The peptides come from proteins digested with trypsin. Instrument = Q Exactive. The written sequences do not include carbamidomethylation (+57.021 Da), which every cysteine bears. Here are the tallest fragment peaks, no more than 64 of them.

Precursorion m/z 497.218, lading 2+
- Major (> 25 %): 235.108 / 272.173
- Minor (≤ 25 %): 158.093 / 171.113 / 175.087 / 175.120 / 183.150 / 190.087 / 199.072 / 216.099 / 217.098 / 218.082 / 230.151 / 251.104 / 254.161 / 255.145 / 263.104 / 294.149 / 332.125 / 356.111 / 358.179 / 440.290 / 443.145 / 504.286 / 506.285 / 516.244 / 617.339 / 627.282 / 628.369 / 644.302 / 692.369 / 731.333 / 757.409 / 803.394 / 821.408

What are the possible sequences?
  DFSQEDPR, 99%

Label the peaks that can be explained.
175.120  y1 +R
272.173  y2 +P
516.244  y4 +ED
644.302  y5 +Q
731.333  y6 +S
263.104  b2 +DF
158.093  y1-17
254.161  y2-18
255.145  y2-17
332.125  b3-18
235.108  a2
216.099  internal SQ

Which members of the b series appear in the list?
b2.

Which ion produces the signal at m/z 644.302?
The ion at m/z 644.302 is y5, corresponding to the last 5 residues (QEDPR), charge 1+.

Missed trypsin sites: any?
None were missed.